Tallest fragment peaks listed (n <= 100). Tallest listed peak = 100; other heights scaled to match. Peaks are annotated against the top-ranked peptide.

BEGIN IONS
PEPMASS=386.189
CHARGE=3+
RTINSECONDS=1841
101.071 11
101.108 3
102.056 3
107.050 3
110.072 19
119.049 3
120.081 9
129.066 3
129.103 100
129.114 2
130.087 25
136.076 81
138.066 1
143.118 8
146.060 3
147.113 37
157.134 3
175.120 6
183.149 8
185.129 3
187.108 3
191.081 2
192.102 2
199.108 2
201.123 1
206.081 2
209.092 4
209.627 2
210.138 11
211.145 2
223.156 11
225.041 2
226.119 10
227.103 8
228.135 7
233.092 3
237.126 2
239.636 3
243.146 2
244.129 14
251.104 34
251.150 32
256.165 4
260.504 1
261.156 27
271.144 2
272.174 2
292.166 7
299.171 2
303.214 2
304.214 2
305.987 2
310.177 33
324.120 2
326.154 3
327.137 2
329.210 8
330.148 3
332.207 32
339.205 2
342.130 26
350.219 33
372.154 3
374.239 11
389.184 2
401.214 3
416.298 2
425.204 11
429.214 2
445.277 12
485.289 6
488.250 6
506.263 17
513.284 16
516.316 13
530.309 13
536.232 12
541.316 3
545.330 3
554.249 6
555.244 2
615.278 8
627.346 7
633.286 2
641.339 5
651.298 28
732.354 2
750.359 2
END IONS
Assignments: 147.113 = y1 +K, 310.177 = y2 +Y, 425.204 = y3 +D, 554.249 = y4 +E, 651.298 = y5 +P, 326.154 = y5²⁺, 750.359 = y6 +V, 506.263 = b4, 732.354 = b6 +PE, 129.103 = y1-H2O, 130.087 = y1-NH3, 292.166 = y2-H2O, 536.232 = y4-H2O, 633.286 = y5-H2O, 389.184 = b3-H2O, 488.250 = b4-H2O, 251.104 = a2, 324.120 = int. PED-H2O, 342.130 = int. PED, 101.108 = Imm-K, 102.056 = Imm-E, 136.076 = Imm-Y
Potential peptides:
1. DYKVPEDYK, 0.95
2. DKYVPEDYK, 0.05
Mods: none; Molecular formula: C53H77N11O18; Share of listed intensity explained: 50%; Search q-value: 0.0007; From protein: Nitroreductase-family protein (CD630_11250, Q18AY4); Species: Clostridioides difficile; Precursor neutral mass: 1155.545 Da; Residues the ladder does not order: D1-K3
Probably mixed in: HLVYQAAINK/3 at m/z 386.22, with 251.150 = b2, 261.156 = y2, 350.219 = b3, 374.239 = y3, 445.277 = y4, 513.284 = b4, 516.316 = y5, 641.339 = b5

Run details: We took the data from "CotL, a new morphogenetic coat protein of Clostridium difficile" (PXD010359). Species of origin: Clostridioides difficile 630. Sample details: strain: 630; material: spores; extract: total spore proteins, urea 8 M. The proteins had been digested by trypsin. Note that the data were acquired on Q Exactive HF with HCD fragmentation.